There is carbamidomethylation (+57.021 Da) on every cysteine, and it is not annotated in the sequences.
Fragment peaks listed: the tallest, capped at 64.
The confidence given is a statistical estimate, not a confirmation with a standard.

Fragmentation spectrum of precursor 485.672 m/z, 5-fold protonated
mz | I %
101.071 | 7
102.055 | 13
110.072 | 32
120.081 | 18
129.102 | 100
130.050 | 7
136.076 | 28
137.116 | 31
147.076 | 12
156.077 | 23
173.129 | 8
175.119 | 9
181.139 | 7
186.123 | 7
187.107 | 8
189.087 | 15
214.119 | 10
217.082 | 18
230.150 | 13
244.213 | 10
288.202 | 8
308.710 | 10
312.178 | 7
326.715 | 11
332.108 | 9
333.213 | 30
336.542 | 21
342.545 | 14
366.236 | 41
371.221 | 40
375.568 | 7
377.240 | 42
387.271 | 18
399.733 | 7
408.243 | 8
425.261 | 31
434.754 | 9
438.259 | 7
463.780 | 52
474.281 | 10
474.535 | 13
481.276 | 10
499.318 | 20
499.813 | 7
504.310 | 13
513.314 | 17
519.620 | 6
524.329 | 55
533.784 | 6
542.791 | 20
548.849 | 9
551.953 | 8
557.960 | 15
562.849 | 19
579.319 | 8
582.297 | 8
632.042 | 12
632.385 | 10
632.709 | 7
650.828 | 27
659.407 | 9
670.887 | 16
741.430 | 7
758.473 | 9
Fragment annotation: y1 +H = 156.077; y2 +R = 312.178; y3 +L = 425.261; y4 +V = 524.329; y5++ +K = 326.715; y6++ +T = 377.240; y7++ +D = 434.754; y9++ +TN[+0.9840] = 542.791; y11++ +SE = 650.828; b6 = 741.430; b6++ = 371.221; b7++ +G = 399.733; b8++ +K = 463.780; b9++ +V = 513.314; b9+++ = 342.545; b10++ +V = 562.849; b10+++ = 375.568; b12++ +SE = 670.887; b13+++ +T = 481.276; b14+++ +N[+0.9840] = 519.620; b15+++ +D = 557.960; y9-H2O++ = 533.784; b9-H2O++ = 504.310; internal GK = 186.123; internal VS = 187.107; internal SE-CO = 189.087; internal SE = 217.082; internal TK = 230.150; internal TN[+0.9840]D = 332.108; Imm-E = 102.055; Imm-H = 110.072
Putative peptide: TRRIVDGKVVSETN[+0.9840]DTKVLRH
Confidence: near certain, 99%
Modifications: deamidation on N14; Chemical formula: C102H178N34O34; Calculated mass: 2423.3245 Da; Source protein: Keratin, type I cytoskeletal 18 (KRT18, P05783); Location: 410-430; Species: Homo sapiens; Precursor neutral mass: 2423.324 Da; Stretches of unproven order: T1-D6, S11-E12

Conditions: The sample is from Homo sapiens. Sample details: strain: MCF-7; material: cell lysate; method: SILAC, Q Exactive; silac pair: MCF-7 vs MCF-7 control. Fragmentation: HCD.